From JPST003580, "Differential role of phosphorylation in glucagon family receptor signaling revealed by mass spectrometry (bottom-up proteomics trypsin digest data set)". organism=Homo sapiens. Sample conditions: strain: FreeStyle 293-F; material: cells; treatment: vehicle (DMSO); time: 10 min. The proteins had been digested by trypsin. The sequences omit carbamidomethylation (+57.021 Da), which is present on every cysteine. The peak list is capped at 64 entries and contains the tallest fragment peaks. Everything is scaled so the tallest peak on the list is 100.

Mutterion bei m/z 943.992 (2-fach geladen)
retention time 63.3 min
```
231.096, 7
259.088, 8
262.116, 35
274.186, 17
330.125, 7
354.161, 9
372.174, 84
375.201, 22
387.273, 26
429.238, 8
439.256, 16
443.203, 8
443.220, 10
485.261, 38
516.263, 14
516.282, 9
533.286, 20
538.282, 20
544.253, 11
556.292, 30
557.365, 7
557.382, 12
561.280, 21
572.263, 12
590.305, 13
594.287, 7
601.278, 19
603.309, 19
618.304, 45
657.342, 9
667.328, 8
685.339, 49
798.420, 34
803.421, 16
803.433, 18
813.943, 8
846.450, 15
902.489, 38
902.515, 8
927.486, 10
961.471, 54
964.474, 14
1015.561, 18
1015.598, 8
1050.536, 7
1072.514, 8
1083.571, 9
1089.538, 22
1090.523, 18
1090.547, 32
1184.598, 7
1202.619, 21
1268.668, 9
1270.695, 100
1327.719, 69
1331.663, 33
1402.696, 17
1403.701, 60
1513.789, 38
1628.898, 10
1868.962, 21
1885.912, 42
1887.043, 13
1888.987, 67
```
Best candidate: EELIAELQDCEGLIVR
Reliability: 90%
Other contenders: none
Modified residues: only the fixed ones; Molecular formula: C80H135N21O29S; Monoisotopic mass: 1885.9455 Da; Intensity explained: 37%; Bond coverage: 11 of 15; Protein match: D-3-phosphoglycerate dehydrogenase (PHGDH, O43175); Taxon: Homo sapiens; Observed mass: 1885.969 Da
Explained peaks: 231.096 -> a2 | 259.088 -> b2 | 274.186 -> y2 | 354.161 -> b3-H2O | 372.174 -> b3 | 387.273 -> y3 | 485.261 -> b4 | 538.282 -> b5-H2O | 556.292 -> b5 | 557.382 -> y5 | 657.342 -> y11-H2O++ | 667.328 -> b6-H2O | 685.339 -> b6 | 798.420 -> b7 | 846.450 -> y7 | 961.471 -> y8 | 1072.514 -> y9-NH3 | 1089.538 -> y9 | 1184.598 -> y10-H2O | 1202.619 -> y10 | 1331.663 -> y11 | 1402.696 -> y12 | 1628.898 -> y14